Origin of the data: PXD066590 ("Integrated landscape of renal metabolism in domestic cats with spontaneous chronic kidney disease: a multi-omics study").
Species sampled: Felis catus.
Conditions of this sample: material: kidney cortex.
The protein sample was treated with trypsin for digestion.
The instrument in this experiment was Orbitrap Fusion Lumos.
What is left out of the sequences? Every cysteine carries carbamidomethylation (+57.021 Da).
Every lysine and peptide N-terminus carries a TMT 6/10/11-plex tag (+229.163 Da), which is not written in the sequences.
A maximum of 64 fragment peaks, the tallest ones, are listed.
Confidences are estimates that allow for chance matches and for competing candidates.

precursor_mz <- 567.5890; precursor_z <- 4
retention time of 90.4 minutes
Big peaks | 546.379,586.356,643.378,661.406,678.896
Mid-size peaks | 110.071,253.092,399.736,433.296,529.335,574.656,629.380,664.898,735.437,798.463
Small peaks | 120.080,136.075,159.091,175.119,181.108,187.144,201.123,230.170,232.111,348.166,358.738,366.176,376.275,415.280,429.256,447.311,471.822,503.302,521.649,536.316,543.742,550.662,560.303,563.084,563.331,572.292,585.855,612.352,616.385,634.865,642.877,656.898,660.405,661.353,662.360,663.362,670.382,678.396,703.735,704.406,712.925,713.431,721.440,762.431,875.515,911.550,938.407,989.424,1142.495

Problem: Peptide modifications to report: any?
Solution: No modification to report.

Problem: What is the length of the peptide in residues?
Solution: Its length is 14 residues.

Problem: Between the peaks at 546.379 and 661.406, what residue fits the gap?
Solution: Taking the difference yields 115.027, in agreement with aspartate (D), residue mass 115.027.

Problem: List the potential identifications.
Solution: KELLDNNAIHDLGK - 99%

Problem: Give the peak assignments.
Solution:
m/z 376.28: y1
m/z 433.30: y2
m/z 546.38: y3
m/z 661.41: y4
m/z 798.46: y5
m/z 399.74: y5^2
m/z 911.55: y6
m/z 358.74: b2^2
m/z 415.28: b3^2
m/z 471.82: b4^2
m/z 529.34: b5^2
m/z 586.36: b6^2
m/z 643.38: b7^2
m/z 678.90: b8^2
m/z 735.44: b9^2
m/z 536.32: b10^3
m/z 574.66: b11^3
m/z 612.35: b12^3
m/z 634.87: b7-NH3^2
m/z 670.38: b8-NH3^2
m/z 563.08: precursor-H2O^4
m/z 563.33: precursor-NH3^4
m/z 253.09: HD internal
m/z 366.18: IHD internal
m/z 110.07: imm(H)
m/z 230.17: whole tag

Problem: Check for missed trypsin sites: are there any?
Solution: 1, C-terminal to K1.

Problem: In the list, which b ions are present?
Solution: b2, b3, b4, b5, b6, b7, b8, b9, b10, b11 and b12.